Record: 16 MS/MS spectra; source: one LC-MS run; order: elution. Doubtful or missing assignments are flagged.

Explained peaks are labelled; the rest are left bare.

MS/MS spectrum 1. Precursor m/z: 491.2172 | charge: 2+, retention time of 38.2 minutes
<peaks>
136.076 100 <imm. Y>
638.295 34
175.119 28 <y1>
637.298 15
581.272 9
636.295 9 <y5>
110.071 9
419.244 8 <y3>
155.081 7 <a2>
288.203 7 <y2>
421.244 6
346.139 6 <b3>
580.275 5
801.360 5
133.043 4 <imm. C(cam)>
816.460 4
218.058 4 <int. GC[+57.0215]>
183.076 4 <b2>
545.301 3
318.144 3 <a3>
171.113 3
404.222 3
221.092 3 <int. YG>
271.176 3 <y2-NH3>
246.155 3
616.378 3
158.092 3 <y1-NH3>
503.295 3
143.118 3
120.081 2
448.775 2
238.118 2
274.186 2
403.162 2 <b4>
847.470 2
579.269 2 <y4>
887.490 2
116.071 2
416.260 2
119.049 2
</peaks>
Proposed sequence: [-18.0106]-EAYGC[+57.0215]MIR 75% or something unlisted 25%
Observed mass: 980.420 Da

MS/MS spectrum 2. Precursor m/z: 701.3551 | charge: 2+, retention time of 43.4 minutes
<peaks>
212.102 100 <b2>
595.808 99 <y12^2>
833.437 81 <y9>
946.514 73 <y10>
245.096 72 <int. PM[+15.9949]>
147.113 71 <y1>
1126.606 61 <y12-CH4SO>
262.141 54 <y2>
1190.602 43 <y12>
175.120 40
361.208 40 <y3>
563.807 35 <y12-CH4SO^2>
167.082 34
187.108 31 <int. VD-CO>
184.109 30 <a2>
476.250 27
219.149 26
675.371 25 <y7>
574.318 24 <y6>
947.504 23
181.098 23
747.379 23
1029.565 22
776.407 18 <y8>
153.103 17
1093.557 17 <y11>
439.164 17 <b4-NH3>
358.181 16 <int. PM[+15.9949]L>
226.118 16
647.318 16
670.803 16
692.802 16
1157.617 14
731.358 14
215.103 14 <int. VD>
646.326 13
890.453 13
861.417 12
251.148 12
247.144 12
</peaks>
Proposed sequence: PNPM[+15.9949]LGTTGGVVDK 99%
Observed mass: 1400.696 Da

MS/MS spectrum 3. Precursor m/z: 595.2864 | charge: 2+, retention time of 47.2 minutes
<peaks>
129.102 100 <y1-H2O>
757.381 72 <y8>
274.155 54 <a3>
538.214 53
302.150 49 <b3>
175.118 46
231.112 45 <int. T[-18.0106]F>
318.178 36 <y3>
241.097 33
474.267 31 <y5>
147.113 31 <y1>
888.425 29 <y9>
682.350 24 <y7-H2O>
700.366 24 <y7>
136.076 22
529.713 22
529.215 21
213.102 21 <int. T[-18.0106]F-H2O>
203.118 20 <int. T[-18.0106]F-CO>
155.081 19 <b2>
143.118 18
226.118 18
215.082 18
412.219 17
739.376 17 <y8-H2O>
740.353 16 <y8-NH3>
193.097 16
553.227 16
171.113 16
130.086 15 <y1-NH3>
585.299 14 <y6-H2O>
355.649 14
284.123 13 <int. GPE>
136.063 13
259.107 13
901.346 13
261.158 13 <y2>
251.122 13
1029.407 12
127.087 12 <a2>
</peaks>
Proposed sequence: AT[-18.0106]FMGPEGVGNK 85% or something unlisted 15%
Observed mass: 1188.558 Da

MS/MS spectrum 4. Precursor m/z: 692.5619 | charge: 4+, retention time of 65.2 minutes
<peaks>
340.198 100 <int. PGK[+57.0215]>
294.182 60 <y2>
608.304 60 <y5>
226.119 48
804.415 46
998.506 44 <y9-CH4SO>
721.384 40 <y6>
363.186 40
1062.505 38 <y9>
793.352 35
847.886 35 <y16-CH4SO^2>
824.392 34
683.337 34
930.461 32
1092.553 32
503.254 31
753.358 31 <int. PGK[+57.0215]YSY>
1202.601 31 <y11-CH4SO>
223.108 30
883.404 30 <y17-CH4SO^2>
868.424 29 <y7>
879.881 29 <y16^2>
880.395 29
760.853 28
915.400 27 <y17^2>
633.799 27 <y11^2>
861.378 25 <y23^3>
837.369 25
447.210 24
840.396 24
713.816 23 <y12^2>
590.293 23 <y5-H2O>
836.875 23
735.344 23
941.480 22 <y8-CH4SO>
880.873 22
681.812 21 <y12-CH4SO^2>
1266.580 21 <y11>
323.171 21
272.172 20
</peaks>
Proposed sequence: ANPGK[+57.0215]YSYASSGTC[+57.0215]GFGHM[+15.9949]LGEQFK 25% or [+57.0215]-ANPGKYSYASSGTC[+57.0215]GFGHM[+15.9949]LGEQFK 10% or something unlisted 65%
Observed mass: 2766.218 Da

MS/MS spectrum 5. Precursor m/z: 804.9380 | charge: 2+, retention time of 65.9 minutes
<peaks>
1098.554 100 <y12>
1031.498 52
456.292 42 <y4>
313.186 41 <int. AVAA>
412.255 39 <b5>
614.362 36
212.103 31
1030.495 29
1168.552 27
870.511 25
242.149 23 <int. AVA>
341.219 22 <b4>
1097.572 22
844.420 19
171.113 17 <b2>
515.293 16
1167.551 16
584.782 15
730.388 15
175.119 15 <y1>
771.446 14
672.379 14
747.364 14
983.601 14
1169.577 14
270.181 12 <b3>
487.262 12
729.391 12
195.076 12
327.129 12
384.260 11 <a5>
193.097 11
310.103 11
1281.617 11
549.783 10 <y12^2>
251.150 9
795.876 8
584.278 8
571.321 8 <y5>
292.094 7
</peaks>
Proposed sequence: VAVAAVPGSGTGAN[+0.9840]AIPR 90%
Observed mass: 1607.861 Da

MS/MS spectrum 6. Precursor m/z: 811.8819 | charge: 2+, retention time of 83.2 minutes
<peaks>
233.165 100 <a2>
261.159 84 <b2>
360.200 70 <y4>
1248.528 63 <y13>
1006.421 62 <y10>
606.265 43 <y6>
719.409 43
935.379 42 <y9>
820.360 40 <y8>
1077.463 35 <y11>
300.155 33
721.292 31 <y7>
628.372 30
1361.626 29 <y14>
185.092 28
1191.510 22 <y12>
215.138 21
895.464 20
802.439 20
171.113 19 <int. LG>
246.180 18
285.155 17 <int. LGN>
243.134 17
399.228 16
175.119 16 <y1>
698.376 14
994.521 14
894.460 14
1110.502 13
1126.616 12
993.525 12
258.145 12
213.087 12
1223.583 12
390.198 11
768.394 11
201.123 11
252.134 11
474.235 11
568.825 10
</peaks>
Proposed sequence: IFLGNAADVDMDGAGR at M+1 90%
Observed mass: 1621.749 Da (M+1 peak)

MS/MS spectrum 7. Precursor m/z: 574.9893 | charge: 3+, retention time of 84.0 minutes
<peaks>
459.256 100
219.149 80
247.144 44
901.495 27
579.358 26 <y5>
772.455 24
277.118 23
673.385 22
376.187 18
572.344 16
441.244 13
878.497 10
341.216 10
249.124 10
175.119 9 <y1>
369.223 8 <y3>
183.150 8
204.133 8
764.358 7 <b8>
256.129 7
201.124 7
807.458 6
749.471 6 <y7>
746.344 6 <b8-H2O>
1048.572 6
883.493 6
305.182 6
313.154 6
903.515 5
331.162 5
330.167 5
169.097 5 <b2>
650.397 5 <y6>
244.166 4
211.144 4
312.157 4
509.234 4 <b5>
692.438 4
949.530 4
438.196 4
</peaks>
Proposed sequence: APPQDPGTPIVAPLPPR 90%
Observed mass: 1721.946 Da
Termini: one end was not made by the enzyme

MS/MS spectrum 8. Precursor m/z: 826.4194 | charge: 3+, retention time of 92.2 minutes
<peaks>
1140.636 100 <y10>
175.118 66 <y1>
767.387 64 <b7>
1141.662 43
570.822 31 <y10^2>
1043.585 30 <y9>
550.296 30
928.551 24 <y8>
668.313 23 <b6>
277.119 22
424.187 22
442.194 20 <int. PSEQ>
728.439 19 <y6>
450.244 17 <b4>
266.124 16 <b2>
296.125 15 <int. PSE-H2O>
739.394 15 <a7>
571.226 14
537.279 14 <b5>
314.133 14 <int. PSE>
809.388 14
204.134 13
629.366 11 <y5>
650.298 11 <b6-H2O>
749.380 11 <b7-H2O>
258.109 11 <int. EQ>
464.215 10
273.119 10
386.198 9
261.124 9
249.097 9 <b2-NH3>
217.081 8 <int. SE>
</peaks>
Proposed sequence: HQAISMVPSEQEPN[+0.9840]TVVNVLQR 90%
Observed mass: 2476.236 Da

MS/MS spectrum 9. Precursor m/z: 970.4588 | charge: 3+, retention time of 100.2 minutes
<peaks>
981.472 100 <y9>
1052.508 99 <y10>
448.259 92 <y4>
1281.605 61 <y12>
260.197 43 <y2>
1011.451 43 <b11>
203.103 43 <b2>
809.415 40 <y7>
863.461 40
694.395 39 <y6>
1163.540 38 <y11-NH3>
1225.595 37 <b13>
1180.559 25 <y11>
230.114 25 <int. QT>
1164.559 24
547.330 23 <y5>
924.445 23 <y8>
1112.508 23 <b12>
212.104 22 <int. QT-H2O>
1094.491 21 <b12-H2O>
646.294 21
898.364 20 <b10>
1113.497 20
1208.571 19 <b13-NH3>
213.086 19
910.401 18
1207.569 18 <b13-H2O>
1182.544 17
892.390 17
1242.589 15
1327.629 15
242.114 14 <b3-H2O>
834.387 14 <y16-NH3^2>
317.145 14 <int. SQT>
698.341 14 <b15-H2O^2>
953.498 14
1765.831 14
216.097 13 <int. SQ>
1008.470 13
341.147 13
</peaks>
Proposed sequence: TTGN[+0.9840]AGGSHNLTLTSSQTQAGDDFVGMLK 55% or TTGNAGGSHN[+0.9840]LTLTSSQTQAGDDFVGMLK 40%
Observed mass: 2908.355 Da

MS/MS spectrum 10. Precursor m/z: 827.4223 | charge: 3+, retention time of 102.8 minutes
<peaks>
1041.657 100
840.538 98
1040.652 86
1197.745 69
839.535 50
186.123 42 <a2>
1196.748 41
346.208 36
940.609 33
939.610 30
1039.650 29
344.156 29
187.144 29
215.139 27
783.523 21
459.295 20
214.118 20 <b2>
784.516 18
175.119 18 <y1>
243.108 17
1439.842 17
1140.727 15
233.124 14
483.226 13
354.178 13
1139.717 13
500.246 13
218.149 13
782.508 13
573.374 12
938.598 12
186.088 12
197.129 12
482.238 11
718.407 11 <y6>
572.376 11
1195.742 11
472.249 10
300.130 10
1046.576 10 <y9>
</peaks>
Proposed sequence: NVADGIAHVHASFN[+0.9840]NTIITITDR 45% or something unlisted 55%
Observed mass: 2479.245 Da

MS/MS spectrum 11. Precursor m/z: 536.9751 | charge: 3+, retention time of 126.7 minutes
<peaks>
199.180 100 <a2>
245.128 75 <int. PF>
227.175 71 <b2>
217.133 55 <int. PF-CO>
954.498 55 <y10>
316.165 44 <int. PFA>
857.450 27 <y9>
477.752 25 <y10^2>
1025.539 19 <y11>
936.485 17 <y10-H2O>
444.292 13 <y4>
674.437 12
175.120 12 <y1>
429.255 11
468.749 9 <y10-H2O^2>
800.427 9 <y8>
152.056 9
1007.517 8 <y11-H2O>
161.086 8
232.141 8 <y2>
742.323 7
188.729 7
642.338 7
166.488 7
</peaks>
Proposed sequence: LIIPFAPGGT[-18.0106]TDIVGR 35% or LIIPFAPGGTT[-18.0106]DIVGR 35% or LIIPFAPGGTTD[-18.0106]IVGR 20%
Observed mass: 1607.903 Da

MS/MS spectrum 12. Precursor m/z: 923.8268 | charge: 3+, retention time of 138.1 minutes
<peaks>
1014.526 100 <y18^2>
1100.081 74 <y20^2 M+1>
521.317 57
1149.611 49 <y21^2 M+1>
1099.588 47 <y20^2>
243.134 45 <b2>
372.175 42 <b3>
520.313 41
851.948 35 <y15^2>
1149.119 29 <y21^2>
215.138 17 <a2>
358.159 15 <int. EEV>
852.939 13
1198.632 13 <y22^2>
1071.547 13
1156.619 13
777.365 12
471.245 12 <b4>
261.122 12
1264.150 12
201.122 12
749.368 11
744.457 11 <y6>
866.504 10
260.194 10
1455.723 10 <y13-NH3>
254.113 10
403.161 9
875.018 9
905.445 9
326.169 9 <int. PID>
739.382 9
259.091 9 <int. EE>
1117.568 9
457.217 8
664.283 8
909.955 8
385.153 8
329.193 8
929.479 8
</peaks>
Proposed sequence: IEEVVGIPIDMVSTGPDRDETILLR at M+2 90%
Observed mass: 2768.459 Da (M+2 peak)

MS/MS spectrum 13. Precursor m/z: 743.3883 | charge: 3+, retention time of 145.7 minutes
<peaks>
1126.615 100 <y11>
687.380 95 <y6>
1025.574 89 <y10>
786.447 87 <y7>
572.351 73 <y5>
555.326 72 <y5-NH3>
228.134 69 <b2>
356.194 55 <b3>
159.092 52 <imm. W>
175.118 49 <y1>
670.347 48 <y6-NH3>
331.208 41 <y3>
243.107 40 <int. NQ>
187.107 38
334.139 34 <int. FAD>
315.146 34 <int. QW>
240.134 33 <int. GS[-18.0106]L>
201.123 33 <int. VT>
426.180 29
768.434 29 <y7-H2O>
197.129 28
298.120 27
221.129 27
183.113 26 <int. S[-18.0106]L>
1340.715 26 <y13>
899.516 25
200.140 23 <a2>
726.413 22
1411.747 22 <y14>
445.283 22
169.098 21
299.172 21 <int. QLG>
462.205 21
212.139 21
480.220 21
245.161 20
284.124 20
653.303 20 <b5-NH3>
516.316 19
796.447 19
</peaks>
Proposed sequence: LNQWQFADVTGS[-18.0106]LVDQLGVR 85% or something unlisted 15%
Observed mass: 2227.143 Da

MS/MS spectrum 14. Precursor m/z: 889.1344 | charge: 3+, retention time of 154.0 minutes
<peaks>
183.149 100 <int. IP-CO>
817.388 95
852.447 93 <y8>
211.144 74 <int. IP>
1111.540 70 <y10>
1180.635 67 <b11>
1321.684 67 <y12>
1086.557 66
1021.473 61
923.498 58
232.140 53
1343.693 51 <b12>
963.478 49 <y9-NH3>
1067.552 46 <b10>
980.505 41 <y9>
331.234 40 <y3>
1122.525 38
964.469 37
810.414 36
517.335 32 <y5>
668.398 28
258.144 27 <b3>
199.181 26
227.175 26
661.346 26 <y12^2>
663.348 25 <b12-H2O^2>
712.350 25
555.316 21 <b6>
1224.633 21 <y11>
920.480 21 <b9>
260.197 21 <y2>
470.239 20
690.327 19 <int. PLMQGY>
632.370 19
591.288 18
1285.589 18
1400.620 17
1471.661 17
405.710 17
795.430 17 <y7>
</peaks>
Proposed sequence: SGIPISVHEFLYPLMQGYDSVALK at M+1 99%
Observed mass: 2664.381 Da (M+1 peak)

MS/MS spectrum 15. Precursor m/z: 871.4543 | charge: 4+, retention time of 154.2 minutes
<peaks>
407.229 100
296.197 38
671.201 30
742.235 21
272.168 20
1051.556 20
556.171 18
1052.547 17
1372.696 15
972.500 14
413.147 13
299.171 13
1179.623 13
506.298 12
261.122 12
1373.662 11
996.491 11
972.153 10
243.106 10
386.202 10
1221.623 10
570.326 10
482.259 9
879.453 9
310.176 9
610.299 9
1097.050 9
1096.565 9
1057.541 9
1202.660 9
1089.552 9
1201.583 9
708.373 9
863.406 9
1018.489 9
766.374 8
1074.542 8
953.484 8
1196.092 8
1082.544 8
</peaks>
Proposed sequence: none found
Observed mass: 3481.788 Da

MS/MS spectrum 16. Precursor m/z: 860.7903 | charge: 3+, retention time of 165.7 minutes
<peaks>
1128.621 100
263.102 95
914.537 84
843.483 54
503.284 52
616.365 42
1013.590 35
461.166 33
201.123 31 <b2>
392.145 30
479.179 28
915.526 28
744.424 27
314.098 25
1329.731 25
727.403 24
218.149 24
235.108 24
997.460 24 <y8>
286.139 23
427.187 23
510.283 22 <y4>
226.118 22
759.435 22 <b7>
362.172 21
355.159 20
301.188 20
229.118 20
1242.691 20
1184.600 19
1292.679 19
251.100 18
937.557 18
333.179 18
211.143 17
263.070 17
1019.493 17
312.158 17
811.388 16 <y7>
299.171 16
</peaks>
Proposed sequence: ISLFANIPQEAVISVWDADSIYK at M+1 60% or something unlisted 40%
Observed mass: 2579.349 Da (M+1 peak)

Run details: The sample derives from Cupriavidus metallidurans CH34. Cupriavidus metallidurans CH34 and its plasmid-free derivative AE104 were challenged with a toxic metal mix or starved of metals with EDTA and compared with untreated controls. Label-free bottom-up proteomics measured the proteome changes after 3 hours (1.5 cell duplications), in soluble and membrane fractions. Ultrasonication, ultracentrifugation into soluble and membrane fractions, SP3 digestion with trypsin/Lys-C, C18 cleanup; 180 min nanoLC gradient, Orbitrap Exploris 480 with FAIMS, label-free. Sample conditions: medium: Tris-buffered mineral salt medium with sodium gluconate. Digestion enzyme: trypsin. Instrument: Orbitrap Exploris 480, HCD.